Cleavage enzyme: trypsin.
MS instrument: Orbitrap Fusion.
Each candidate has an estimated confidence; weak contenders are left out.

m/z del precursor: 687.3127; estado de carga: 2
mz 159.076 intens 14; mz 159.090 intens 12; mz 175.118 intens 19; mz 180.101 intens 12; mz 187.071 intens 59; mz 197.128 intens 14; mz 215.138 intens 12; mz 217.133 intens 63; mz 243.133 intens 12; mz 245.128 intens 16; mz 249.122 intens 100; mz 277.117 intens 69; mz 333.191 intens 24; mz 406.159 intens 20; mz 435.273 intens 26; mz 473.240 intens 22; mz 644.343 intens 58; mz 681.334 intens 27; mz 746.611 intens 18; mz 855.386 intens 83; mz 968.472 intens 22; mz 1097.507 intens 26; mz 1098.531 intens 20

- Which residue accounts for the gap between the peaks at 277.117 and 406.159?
  The residue mass of glutamate (E) is 129.043, which matches the gap of 129.042.

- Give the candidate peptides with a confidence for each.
  FEELC[Propionamide]MDLFR - 90%

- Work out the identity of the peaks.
  y1 175.118
internal-EL-CO 215.138
internal-EL 243.133
a2 249.122
b2 277.117
b3 406.159
y3 435.273
y5 681.334
y6 855.386
y7 968.472
y8 1097.507

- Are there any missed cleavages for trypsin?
  The peptide contains none.